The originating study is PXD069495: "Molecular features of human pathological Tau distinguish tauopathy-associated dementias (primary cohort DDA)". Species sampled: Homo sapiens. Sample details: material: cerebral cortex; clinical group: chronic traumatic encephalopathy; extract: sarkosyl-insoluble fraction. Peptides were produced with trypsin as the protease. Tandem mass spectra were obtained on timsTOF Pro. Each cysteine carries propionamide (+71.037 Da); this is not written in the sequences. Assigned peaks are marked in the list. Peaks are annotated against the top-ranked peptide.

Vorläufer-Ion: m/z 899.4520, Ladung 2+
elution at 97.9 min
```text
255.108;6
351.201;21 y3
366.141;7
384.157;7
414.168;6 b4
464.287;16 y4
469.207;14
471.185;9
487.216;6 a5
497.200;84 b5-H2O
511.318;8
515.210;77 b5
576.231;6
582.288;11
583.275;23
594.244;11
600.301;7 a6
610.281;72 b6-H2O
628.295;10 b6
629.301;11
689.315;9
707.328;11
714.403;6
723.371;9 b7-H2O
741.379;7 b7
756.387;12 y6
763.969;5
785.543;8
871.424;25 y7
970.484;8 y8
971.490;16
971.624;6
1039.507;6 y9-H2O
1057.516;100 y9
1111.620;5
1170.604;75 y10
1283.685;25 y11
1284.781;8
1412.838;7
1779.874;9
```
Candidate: [Acetyl]-AEGNTLISVDYEIFGK (prob. 0.99)
Mods: acetylation on the N-terminus | Monoisotopic mass: 1796.8832 Da | Precursor mass error: +3.4 ppm | Bonds covered: 9 of 15 | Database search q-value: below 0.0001 | Source protein: Acylphosphatase-1 (ACYP1, P07311) | Organism: Homo sapiens